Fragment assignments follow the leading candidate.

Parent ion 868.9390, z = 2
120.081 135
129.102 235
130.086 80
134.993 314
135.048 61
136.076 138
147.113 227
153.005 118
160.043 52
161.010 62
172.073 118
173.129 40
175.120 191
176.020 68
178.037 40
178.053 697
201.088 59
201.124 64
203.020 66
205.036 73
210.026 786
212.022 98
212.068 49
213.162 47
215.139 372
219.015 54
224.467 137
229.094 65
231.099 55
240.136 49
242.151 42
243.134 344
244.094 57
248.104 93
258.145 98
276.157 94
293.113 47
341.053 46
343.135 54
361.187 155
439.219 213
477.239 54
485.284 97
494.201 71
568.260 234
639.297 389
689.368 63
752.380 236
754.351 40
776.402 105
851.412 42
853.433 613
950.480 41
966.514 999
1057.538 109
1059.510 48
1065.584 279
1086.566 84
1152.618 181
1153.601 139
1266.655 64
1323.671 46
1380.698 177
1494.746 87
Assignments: 129.102 [y1-H2O], 130.086 [y1-NH3], 136.076 [Y immonium], 147.113 [y1], 172.073 [internal NG], 201.088 [internal AE], 213.162 [internal VI], 215.139 [a2], 229.094 [internal NGG], 243.134 [b2], 244.094 [internal EN], 258.145 [y2-H2O], 276.157 [y2], 293.113 [internal EY], 343.135 [internal NGGN], 439.219 [y3], 568.260 [y4], 639.297 [y5], 752.380 [y6], 853.433 [y7], 966.514 [y8], 1065.584 [y9], 1152.618 [y10], 1266.655 [y11], 1323.671 [y12], 1380.698 [y13], 1494.746 [y14]
Plausible peptides: {"IENGGNSVITLAEYEK": 0.99}
Modifications: none | Elemental formula: C75H121N19O28 | Precursor mass error: +0.3 ppm | Backbone bonds with an ion: 14 of 15 | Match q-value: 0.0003

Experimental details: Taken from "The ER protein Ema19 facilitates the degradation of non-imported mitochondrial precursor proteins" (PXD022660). Species in the dataset: Chlamydomonas reinhardtii and Saccharomyces cerevisiae. Cleavage enzyme: trypsin. The measurements were made on Q Exactive HF. Fragments with a clear isotope pattern were recalculated as singly charged ions.